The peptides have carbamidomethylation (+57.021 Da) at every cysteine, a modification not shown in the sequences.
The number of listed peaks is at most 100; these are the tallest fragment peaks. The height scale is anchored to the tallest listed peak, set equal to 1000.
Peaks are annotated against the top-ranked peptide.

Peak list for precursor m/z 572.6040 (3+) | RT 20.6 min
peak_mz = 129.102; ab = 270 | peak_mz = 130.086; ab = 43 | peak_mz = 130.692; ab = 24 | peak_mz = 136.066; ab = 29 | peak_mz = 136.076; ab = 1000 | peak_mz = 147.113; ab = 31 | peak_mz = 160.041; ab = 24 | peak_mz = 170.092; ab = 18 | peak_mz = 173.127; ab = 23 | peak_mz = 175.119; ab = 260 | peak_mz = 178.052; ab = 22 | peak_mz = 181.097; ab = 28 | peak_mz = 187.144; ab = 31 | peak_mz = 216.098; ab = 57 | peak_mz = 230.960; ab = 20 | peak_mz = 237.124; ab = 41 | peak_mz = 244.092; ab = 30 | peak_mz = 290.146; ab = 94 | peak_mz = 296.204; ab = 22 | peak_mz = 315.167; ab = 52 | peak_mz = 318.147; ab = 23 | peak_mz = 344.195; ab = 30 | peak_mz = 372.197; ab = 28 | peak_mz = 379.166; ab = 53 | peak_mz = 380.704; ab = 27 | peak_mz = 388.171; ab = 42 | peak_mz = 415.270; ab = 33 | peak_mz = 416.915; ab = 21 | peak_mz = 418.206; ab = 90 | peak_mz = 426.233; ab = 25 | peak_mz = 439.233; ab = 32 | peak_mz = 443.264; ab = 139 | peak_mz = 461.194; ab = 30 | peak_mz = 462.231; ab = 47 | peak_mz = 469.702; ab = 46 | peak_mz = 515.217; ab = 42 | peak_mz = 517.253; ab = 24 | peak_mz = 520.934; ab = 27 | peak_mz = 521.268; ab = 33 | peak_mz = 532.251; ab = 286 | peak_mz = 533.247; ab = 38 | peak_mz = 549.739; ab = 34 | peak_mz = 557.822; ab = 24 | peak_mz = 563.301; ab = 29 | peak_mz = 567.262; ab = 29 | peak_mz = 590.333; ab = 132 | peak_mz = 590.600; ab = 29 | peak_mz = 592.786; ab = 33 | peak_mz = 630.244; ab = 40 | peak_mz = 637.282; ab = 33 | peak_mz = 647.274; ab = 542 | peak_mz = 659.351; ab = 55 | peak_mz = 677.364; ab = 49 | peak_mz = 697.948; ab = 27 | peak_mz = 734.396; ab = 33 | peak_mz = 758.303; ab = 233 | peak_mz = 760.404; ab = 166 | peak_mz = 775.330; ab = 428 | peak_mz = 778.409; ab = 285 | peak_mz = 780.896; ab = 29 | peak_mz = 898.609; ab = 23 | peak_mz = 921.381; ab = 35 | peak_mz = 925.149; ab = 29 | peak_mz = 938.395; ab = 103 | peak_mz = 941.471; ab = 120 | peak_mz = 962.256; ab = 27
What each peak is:
136.08	Imm-Y
175.12	y1
216.10	internal-SQ
244.09	internal-QD
290.15	y2
315.17	internal-SQV
344.20	b3
379.17	y6-H2O(2+)
380.70	b7-H2O(2+)
388.17	y6(2+)
415.27	a4
418.21	y3
426.23	b4-NH3
443.26	b4
461.19	y7-NH3(2+)
462.23	b8-H2O(2+)
469.70	y7(2+)
515.22	y4-NH3
532.25	y4
590.33	b5
592.79	b10(2+)
630.24	y5-NH3
637.28	y10(2+)
647.27	y5
659.35	b6-H2O
677.36	b6
758.30	y6-NH3
760.40	b7-H2O
775.33	y6
778.41	b7
921.38	y7-NH3
938.40	y7
941.47	b8
Likeliest peptide: KSQVFSTYQDNQDR
Assignment confidence: confident
Alternative assignments: none found
Mods: none
Calculated monoisotopic mass: 1714.7911 Da
Precursor error: -0.5 ppm
Matched intensity: 80%
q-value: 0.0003
Organism: Dictyostelium discoideum
Observed mass: 1714.790 Da
Order not shown by the fragments: K1-Q3

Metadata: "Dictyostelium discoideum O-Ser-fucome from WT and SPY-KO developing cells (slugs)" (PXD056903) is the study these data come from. Material from Dictyostelium discoideum was analysed. Conditions of this sample: strain: AX3; genotype: wild type; treatment: immunoprecipitation with anti-O-Ser-fucose antibody; extract: anti-FOS immunoprecipitate. Digested with trypsin. The instrument was Q Exactive Plus, and the fragmentation method was HCD.